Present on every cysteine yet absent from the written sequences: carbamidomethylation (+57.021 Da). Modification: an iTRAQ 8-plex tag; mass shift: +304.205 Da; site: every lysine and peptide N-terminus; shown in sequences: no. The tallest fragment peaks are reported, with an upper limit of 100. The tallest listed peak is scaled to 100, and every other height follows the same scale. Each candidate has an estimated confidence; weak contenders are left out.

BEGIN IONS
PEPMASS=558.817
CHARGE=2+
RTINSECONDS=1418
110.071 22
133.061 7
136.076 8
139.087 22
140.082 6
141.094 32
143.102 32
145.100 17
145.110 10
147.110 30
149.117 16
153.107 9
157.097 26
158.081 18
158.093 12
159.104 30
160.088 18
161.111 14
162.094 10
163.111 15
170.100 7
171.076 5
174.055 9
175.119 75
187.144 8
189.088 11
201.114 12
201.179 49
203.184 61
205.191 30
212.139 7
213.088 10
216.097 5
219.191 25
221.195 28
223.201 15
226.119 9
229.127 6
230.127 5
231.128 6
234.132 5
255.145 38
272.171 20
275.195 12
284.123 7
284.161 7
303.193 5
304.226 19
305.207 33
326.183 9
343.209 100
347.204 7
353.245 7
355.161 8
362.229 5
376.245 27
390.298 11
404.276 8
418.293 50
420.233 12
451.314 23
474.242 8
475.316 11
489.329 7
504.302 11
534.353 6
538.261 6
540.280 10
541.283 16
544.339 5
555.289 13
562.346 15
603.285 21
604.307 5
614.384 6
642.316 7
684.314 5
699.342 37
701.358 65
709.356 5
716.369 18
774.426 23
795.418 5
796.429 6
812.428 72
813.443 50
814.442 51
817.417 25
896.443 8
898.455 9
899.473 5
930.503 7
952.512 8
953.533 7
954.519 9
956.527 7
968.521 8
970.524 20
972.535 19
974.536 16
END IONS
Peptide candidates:
* LGSPDAPR | near certain
Mods: only the fixed ones | Molecular formula: C41[13C]7H81N14[15N]O15 | Matched intensity: 25% | Bonds covered: 6 of 7 | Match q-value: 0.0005 | Observed mass: 1115.619 Da
Peak annotations: y3 at 343.21; y1 at 175.12; b1 at 418.29; y2-NH3 at 255.15; y7 at 699.34; b5 at 774.43; y2 at 272.17; b3 at 562.35; y5 at 555.29; y1-NH3 at 158.09; b2 at 475.32; a1 at 390.30; y3-NH3 at 326.18; y6 at 642.32; internal-PDA at 284.12; y5-NH3 at 538.26; a3 at 534.35; b3-H2O at 544.34

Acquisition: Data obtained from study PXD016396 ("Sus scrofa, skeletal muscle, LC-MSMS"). Source organism: Sus scrofa domesticus. Conditions of this sample: run type: fraction series; strain: Duroc x Landrace x Large White crossbred; material: longissimus dorsi skeletal muscle; multiplexed diets: control (1.31% lysine), lysine deficiency (0.83% lysine), lysine rescue, pooled reference; fraction: 10. Proteolysis: trypsin. Fragment spectra were generated by HCD and measured on Orbitrap Fusion.